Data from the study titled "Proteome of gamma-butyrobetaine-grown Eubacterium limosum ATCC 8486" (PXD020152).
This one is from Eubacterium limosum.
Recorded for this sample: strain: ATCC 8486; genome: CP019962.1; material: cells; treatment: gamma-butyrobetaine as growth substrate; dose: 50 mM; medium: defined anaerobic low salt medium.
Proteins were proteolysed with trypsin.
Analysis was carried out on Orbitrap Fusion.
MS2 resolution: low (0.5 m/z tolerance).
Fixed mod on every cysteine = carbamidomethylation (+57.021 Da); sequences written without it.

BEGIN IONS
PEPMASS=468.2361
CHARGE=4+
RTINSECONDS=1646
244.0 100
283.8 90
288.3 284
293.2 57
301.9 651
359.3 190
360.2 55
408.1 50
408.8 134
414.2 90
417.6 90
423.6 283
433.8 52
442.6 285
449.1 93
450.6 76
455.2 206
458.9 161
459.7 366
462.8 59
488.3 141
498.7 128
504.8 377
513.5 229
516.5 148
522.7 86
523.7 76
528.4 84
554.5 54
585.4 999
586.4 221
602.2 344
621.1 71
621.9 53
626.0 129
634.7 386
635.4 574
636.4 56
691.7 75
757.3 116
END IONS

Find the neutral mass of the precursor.
The calculation (m/z − 1.00728) × 4 returns 1868.915 Da.

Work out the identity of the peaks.
288.3 (y2), 301.9 (y5(2+)), 359.3 (y3), 360.2 (y3 iso1), 488.3 (y4), 504.8 (b13(3+)), 585.4 (b10(2+)), 602.2 (y5), 626.0 (b11-18(2+)), 634.7 (b11(2+)), 691.7 (b12(2+))

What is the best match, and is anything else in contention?
AHNREEFIDGVNEALR, confident, 99%

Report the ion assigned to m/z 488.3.
The annotation at m/z 488.3 is y4, which stands for the last 4 residues (EALR), charge 1+.

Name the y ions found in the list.
y2, y3, y4 and y5.